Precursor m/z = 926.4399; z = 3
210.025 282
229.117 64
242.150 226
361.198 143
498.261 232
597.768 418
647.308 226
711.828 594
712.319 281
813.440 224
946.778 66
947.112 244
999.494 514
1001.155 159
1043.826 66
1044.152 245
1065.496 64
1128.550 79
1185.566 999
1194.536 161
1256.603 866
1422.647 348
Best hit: LQEENGHSAVEVEVAGEGETTLHWR
Probability: 99%
Alternative assignments: none
Modifications: none
Chemical formula: C118H181N35O43
Calculated mass: 2776.3052 Da
Precursor error: -2.7 ppm
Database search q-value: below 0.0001
Protein: 2-isopropylmalate synthase (leuA, Q88P28)
Species: Pseudomonas putida
Order not fixed by the main ion series: L1-Q2, E3-V10, G18-E19, T20-L22, W24-R25
Fragment assignments: 229.117 (VE internal), 242.150 (b2), 361.198 (y2), 498.261 (y3), 597.768 (b11^2+), 647.308 (b12^2+), 711.828 (b13^2+), 813.440 (y6), 999.494 (y8), 1065.496 (b10), 1128.550 (y9), 1185.566 (y10), 1194.536 (b11), 1256.603 (y11), 1422.647 (b13)

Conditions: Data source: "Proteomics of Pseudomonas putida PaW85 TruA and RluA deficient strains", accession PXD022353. This one is from Pseudomonas putida KT2440. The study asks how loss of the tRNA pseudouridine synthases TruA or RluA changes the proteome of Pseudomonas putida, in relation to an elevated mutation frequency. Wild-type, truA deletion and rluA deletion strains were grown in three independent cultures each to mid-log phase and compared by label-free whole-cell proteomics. Sample details: strain: PaW85 (KT2440 isogenic); material: whole cells; genotype: truA deletion; medium: M9 glucose + casamino acids; time: mid-log phase. Peptides were generated by digestion with trypsin. Acquired on LTQ Orbitrap XL.